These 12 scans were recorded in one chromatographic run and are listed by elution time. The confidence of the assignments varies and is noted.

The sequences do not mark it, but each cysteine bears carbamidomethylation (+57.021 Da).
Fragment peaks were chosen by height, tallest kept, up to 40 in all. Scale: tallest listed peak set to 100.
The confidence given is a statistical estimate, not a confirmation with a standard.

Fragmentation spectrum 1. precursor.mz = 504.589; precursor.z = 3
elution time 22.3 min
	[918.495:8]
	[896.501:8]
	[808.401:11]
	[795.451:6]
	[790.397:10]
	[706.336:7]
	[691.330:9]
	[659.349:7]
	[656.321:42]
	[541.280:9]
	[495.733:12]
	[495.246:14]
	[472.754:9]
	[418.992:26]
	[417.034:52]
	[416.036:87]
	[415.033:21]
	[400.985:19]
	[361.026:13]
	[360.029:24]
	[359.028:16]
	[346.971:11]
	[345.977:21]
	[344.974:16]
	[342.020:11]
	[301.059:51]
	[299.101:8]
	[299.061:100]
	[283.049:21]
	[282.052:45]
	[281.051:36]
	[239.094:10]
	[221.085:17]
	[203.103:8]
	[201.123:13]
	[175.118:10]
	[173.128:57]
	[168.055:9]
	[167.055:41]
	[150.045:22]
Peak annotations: [(691.330, "y6"), (790.397, "y7"), (918.495, "y8"), (541.280, "y9++"), (656.321, "y11++"), (201.123, "b2"), (173.128, "a2")]
Matches:
1. TVTEYKVDEDGKK	good

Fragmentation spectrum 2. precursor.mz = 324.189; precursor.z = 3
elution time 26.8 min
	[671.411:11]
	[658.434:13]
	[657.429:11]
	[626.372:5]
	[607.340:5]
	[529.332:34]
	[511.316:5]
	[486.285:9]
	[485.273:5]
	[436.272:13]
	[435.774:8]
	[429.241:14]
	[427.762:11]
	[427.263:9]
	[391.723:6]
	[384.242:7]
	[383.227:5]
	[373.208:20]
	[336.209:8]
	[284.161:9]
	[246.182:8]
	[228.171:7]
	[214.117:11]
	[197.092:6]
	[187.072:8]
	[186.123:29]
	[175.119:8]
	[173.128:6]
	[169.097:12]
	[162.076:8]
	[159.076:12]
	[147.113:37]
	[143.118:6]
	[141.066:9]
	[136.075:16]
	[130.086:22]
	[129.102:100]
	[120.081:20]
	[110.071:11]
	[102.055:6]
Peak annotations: [(147.113, "y1"), (373.208, "y3"), (671.411, "y6"), (336.209, "y6++"), (429.241, "y8++"), (485.273, "b5"), (129.102, "y1-H2O"), (130.086, "y1-NH3"), (391.723, "y7-H2O++"), (143.118, "a2"), (102.055, "immonium E")]
Matches:
1. LGEGKLPEK	firm

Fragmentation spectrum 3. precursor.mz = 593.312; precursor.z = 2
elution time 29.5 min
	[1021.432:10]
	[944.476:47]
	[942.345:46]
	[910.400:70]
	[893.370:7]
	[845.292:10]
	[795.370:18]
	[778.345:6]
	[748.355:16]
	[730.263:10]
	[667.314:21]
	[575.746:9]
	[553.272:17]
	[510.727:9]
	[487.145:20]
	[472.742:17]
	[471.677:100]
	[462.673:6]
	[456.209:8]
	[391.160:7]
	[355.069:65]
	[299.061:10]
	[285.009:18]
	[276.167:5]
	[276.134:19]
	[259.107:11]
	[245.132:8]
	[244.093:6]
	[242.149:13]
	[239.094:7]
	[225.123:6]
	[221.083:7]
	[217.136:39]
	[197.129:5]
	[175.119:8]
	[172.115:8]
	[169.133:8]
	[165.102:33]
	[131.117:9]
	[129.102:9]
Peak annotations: [(175.119, "y1"), (276.167, "y2"), (748.355, "y6"), (944.476, "y8"), (472.742, "y8++"), (242.149, "b2"), (225.123, "b2-NH3")]
Matches:
1. LQPVSEQQTR	good
Likely also present: FQDQNGGYTR (2+), giving b2 276.134, b3 391.160, y5 553.272, y6 667.314, y7 795.370, y8 910.400

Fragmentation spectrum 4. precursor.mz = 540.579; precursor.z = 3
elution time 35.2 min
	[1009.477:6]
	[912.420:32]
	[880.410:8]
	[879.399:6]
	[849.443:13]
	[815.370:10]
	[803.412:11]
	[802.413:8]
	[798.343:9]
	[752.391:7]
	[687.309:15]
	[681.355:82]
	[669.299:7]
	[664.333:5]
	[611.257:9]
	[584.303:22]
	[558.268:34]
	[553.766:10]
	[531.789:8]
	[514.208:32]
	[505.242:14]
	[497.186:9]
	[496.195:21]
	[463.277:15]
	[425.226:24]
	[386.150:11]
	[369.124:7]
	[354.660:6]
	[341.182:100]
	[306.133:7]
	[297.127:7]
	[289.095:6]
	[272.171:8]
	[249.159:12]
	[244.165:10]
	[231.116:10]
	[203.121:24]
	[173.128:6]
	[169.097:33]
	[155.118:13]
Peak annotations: [(244.165, "y2"), (231.116, "y4++"), (558.268, "y5"), (687.309, "y6"), (815.370, "y7"), (912.420, "y8"), (1009.477, "y9"), (505.242, "y9++"), (553.766, "y10++"), (386.150, "b3"), (514.208, "b4"), (611.257, "b5"), (669.299, "y6-H2O"), (798.343, "y7-NH3"), (369.124, "b3-NH3"), (496.195, "b4-H2O"), (497.186, "b4-NH3")]
Matches:
1. QPCQPPPQEPCGPK	firm

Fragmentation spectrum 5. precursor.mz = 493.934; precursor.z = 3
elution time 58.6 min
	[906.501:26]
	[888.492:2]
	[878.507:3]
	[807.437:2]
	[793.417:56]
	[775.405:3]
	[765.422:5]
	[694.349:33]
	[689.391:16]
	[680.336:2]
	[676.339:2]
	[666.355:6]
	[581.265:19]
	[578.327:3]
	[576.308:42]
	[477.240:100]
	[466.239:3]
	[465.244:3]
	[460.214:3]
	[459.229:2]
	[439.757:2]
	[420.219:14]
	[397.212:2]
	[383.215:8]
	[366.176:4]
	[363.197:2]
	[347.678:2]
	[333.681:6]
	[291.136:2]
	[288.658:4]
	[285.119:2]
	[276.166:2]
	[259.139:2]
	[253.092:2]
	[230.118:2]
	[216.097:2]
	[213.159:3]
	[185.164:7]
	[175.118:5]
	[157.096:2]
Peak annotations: [(366.176, "b3"), (576.308, "b5"), (689.391, "b6")]
Matches:
1. FFAPLLPVGFEDK	tentative

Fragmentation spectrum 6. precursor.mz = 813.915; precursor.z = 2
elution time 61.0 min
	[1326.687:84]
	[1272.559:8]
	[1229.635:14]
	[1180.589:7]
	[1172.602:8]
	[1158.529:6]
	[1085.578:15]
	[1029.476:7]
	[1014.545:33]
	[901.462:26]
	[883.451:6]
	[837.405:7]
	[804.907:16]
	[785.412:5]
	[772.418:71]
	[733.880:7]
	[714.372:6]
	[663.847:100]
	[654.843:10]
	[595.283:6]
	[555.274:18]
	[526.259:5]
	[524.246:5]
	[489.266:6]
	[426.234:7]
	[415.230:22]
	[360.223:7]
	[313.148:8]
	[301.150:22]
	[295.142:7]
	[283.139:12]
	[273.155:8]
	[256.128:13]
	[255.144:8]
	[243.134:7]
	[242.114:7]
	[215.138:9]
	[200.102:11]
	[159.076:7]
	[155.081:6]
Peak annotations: [(360.223, "y3"), (489.266, "y4"), (772.418, "y7"), (901.462, "y8"), (1014.545, "y9"), (1085.578, "y10"), (1229.635, "y12"), (1326.687, "y13"), (663.847, "y13++"), (714.372, "y14++"), (200.102, "b3"), (301.150, "b4"), (883.451, "y8-H2O"), (654.843, "y13-H2O++"), (733.880, "y15-H2O++"), (283.139, "b4-H2O"), (524.246, "b7-H2O"), (595.283, "b8-H2O"), (837.405, "b10-H2O"), (273.155, "a4"), (804.907, "precursor-H2O++"), (155.081, "int. PG"), (159.076, "int. GT"), (215.138, "int. LE-CO"), (242.114, "int. PGS"), (243.134, "int. LE"), (256.128, "int. GTP"), (313.148, "int. GTPG"), (426.234, "int. PGSAL"), (555.274, "int. PGSALE")]
Matches:
1. AAGTPGSALEPSVENVK	firm

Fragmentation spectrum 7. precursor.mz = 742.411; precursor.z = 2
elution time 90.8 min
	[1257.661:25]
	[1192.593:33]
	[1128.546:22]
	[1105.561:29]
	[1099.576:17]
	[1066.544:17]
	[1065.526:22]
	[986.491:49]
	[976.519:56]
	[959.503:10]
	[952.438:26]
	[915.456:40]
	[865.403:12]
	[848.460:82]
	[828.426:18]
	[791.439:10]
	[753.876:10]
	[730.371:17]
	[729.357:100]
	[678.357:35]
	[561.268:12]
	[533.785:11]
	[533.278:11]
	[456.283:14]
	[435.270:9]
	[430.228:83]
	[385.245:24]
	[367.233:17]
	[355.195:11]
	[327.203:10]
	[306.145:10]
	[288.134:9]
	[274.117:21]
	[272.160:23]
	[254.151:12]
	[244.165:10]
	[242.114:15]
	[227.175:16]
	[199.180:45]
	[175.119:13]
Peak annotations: [(430.228, "y4"), (561.268, "y5"), (729.357, "y7"), (828.426, "y8"), (915.456, "y9"), (986.491, "y10"), (1099.576, "y11"), (227.175, "b2"), (385.245, "b4"), (367.233, "b4-H2O"), (199.180, "a2"), (254.151, "int. ISA-H2O"), (272.160, "int. ISA"), (355.195, "int. ASVP")]
Matches:
1. LISALASVPAMPGEK	firm
Likely also present: GSFSEQGINEFLR (2+), giving y1 175.119, y3 435.270, y5 678.357, y6 791.439, y7 848.460, y8 976.519, y9 1105.561, y10 1192.593

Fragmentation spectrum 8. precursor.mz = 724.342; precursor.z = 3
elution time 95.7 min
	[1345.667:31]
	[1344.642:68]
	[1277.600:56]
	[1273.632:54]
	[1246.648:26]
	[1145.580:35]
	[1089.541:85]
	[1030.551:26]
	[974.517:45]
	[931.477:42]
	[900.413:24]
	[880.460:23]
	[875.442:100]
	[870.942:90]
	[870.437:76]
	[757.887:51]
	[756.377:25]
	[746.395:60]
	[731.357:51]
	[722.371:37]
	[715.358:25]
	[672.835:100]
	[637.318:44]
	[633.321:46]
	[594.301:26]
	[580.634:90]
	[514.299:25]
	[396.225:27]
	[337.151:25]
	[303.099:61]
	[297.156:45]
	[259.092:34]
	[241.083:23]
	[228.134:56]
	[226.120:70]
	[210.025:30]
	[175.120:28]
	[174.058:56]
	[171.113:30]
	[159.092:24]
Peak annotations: [(175.120, "y1"), (594.301, "y5"), (731.357, "y6"), (931.477, "y8"), (1030.551, "y9"), (1145.580, "y10"), (1273.632, "y12"), (637.318, "y12++"), (1344.642, "y13"), (672.835, "y13++"), (722.371, "y14++"), (757.887, "y15++"), (870.437, "y17++"), (580.634, "y17+++"), (174.058, "b1"), (303.099, "b2"), (171.113, "int. AV"), (226.120, "int. PQ"), (228.134, "int. VAG"), (241.083, "int. EE-H2O"), (259.092, "int. EE"), (297.156, "int. PQA"), (396.225, "int. PQAV"), (870.942, "y17++ isotope")]
Matches:
1. [Acetyl]-MEEPQAVAGADVSLHNFSAR	firm

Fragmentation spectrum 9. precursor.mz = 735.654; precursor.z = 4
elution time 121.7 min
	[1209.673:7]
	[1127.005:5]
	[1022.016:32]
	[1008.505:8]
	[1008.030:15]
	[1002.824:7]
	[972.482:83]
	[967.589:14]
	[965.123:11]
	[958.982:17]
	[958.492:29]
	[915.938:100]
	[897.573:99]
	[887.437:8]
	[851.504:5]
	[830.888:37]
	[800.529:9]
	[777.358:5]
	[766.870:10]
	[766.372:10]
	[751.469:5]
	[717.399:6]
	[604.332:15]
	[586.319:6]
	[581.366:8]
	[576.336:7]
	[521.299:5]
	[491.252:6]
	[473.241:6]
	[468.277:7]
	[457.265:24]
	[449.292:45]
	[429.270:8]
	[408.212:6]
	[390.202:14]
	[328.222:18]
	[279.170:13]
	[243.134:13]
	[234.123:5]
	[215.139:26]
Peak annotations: [(800.529, "y8"), (897.573, "y9"), (449.292, "y9++"), (777.358, "b7"), (766.372, "b13++"), (830.888, "b14++"), (887.437, "b15++"), (915.938, "b16++"), (972.482, "b17++"), (1022.016, "b18++"), (215.139, "int. EL-CO"), (243.134, "int. EL"), (581.366, "int. PSAVLI"), (766.870, "b13++ isotope")]
Matches:
1. RAFSEADMERPLQELGLVPSAVLIVAK	good

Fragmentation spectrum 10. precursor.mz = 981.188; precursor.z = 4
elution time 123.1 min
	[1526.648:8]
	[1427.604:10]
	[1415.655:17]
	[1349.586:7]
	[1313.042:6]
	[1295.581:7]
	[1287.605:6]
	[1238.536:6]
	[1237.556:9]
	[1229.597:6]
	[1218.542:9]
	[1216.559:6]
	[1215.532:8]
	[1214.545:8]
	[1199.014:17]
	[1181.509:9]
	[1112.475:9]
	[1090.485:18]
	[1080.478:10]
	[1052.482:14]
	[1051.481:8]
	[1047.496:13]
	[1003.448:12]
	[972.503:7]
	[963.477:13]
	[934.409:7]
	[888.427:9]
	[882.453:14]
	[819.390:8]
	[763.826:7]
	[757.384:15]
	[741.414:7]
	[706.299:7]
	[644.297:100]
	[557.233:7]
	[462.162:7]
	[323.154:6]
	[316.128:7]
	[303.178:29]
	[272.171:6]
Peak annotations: [(303.178, "y2"), (644.297, "y5"), (757.384, "y6"), (888.427, "y7"), (1003.448, "y8"), (1090.485, "y9"), (1218.542, "y10"), (1349.586, "y11"), (706.299, "b6"), (819.390, "b7"), (934.409, "b8"), (1047.496, "b9"), (1237.556, "b24++"), (316.128, "int. WE")]
Matches:
1. AFEETQIDIPGGGSHGGSSMSLWEVMQSDMIPEDQR	good

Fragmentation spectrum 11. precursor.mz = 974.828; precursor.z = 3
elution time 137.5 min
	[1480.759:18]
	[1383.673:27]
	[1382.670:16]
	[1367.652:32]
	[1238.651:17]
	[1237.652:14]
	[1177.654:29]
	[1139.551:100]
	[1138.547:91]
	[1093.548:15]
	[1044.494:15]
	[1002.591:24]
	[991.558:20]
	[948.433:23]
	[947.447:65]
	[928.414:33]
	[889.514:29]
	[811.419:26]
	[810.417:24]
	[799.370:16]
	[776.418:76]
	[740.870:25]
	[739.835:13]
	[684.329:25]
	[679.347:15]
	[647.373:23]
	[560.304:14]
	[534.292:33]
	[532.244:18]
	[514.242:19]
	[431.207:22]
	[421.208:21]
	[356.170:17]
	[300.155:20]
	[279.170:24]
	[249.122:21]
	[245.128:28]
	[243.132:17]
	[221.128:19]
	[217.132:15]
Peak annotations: [(991.558, "y9"), (1177.654, "y11")]
Matches:
1. [Acetyl]-MLGTGPAVATASSATSSNVSVLQQFASGLK	tentative

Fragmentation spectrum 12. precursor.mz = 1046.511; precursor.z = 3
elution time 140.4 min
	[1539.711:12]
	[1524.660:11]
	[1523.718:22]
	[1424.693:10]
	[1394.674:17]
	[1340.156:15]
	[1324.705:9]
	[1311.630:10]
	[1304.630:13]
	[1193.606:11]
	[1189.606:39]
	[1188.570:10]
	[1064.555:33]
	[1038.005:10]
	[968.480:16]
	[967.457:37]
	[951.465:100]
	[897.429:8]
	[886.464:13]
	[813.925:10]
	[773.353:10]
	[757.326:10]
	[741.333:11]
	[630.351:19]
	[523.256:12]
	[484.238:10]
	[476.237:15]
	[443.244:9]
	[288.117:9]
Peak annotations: [(523.256, "y4"), (741.333, "y6"), (951.465, "y8"), (476.237, "y8++"), (1064.555, "y9"), (1193.606, "y10"), (1394.674, "y12"), (1523.718, "y13"), (288.117, "b3")]
Matches:
1. SEAM[Oxidation]NGNLQNILSLLESNELPLSMNSFR	good

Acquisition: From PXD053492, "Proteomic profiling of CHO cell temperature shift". The material is from Cricetulus griseus. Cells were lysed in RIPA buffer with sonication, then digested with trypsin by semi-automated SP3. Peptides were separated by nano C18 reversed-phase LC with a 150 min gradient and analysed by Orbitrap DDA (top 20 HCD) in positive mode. Recorded for this sample: strain: CHO-K1 (monoclonal antibody producing); material: cells; medium: SFM-II; treatment: 37 °C (no shift). Protease: trypsin. How were the spectra acquired? On Orbitrap Eclipse, using HCD.